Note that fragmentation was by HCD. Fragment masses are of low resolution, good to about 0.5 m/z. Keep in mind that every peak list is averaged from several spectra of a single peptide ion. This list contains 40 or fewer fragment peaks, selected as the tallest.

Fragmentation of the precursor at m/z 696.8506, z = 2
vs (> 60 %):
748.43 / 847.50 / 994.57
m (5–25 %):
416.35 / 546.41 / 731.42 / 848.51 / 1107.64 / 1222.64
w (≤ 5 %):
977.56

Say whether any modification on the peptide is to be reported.
Modified: yes (carbamidomethylation on C7).

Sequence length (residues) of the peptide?
Number of residues: 12.

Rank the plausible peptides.
#1 GLDIFVC[Carbamidomethyl]GDQIR [99%]

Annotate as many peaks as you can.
{"y3": 416.35, "b5": 546.41, "y6-17": 731.42, "y6": 748.43, "y7": 847.50, "y7 iso1": 848.51, "y8": 994.57, "y9": 1107.64, "y10": 1222.64}